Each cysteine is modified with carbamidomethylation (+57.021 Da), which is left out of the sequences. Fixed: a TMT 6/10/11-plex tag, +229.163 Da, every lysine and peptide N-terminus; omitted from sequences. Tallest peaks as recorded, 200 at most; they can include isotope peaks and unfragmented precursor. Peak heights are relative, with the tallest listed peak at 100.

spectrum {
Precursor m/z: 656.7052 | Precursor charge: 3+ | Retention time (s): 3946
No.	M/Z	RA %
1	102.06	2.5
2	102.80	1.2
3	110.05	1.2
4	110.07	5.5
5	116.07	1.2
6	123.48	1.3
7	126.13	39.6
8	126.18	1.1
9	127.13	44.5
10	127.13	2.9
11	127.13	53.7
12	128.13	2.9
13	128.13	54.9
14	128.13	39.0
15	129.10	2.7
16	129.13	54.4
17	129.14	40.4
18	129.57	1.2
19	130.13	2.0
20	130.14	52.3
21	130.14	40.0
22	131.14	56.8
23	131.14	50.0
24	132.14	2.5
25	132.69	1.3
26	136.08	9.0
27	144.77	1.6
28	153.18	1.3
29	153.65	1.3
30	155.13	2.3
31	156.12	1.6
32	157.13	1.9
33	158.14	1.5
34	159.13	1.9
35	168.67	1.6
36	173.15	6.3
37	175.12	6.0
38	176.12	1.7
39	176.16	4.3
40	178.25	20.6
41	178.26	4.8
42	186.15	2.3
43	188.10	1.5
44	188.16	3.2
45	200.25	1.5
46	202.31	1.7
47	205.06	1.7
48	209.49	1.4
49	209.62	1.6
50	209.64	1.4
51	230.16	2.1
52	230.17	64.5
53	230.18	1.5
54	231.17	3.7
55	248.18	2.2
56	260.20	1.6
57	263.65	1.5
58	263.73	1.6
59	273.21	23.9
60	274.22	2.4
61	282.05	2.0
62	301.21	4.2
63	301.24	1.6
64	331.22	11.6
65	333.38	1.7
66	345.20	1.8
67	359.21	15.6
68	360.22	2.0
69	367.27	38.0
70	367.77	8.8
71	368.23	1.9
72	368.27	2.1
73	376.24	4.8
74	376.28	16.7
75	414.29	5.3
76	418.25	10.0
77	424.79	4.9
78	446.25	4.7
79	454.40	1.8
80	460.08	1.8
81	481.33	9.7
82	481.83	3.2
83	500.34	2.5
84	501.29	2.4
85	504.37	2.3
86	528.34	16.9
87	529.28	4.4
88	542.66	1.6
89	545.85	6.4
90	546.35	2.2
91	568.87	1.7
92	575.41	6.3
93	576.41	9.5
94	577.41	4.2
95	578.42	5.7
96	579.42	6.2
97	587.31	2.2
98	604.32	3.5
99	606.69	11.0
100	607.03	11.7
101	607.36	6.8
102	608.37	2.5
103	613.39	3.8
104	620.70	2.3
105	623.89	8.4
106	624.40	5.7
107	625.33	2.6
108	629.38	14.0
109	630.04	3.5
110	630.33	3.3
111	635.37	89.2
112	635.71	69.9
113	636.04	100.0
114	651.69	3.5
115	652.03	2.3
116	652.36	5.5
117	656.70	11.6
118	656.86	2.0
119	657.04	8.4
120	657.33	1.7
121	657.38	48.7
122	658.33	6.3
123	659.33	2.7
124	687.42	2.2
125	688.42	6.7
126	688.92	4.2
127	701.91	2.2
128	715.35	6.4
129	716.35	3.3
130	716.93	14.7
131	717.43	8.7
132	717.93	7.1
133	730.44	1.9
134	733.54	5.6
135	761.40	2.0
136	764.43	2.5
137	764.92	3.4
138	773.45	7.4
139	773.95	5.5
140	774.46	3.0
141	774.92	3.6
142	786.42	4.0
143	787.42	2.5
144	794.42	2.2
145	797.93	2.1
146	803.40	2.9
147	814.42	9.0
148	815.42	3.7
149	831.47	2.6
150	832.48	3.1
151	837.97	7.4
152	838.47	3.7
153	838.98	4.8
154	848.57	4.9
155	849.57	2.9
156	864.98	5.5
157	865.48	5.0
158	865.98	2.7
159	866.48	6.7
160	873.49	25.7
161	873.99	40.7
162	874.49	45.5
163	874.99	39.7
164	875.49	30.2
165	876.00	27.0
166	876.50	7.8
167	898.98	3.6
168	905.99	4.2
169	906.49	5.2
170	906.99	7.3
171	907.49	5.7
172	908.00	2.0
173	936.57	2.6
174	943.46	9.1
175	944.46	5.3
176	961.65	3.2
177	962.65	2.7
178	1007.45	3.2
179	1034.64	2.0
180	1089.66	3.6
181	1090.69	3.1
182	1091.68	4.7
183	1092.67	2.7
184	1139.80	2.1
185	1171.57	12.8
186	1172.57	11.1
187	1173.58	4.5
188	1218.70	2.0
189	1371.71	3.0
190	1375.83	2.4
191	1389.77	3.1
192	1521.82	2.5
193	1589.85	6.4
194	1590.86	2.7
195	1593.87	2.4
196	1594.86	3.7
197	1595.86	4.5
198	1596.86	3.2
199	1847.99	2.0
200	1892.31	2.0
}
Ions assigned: 102.06 = immonium E, 126.13 = reporter ion, 127.13 = reporter ion, 127.13 = reporter ion, 127.13 = reporter ion, 128.13 = reporter ion, 128.13 = reporter ion, 128.13 = reporter ion, 129.13 = reporter ion, 129.14 = reporter ion, 130.13 = reporter ion, 130.14 = reporter ion, 130.14 = reporter ion, 131.14 = reporter ion, 131.14 = reporter ion, 132.14 = reporter ion isotope, 230.17 = tag ion, 231.17 = tag ion isotope, 331.22 = a1, 359.21 = b1, 360.22 = b1 isotope, 367.27 = y2++, 367.77 = y2++ isotope, 368.27 = y2++ 2nd isotope, 376.28 = y1, 418.25 = a2, 424.79 = y3++, 446.25 = b2, 481.33 = y4++, 481.83 = y4++ isotope, 529.28 = b3-CH4SO, 545.85 = y5++, 546.35 = y5++ isotope, 623.89 = y7++, 624.40 = y7++ isotope, 635.37 = p-CH4SO+++, 635.71 = p-CH4SO+++ isotope, 636.04 = p-CH4SO+++ 2nd isotope, 656.70 = p+++, 657.04 = p+++ isotope, 658.33 = b4-CH4SO, 659.33 = b4-CH4SO isotope, 688.42 = y8++, 688.92 = y8++ isotope, 715.35 = b5-CH4SO, 716.35 = b5-CH4SO isotope, 733.54 = y2, 814.42 = b6-CH4SO, 815.42 = b6-CH4SO isotope, 848.57 = y3, 849.57 = y3 isotope, 943.46 = b7-CH4SO, 944.46 = b7-CH4SO isotope, 961.65 = y4, 962.65 = y4 isotope, 1007.45 = b7, 1090.69 = y5, 1171.57 = b9-CH4SO, 1172.57 = b9-CH4SO isotope, 1173.58 = b9-CH4SO 2nd isotope, 1375.83 = y8
Likeliest peptide: ESM(+15.99)EGVEIDKK (prob. 99%)
Mods: oxidation on M3 | Chemical formula: C76[13C]12H149N16[15N]3O28S | Precursor error: +4.3 ppm | Explained intensity: 60% | Cleavages seen: 9 of 10 | Species: Desulfitobacterium hafniense | Neutral mass: 1967.094 Da | Order not fixed by the main ion series: G5-V6

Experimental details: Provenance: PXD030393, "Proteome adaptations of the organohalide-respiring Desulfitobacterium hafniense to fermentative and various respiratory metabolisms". Sample: Desulfitobacterium hafniense DCB-2. Conditions of this sample: strain: DCB-2; material: cells; extract: OFF-Gel peptide fraction; fraction: 02. Peptides were generated by digestion with trypsin. The measurements used Orbitrap Fusion Lumos as the mass spectrometer and HCD for fragmentation.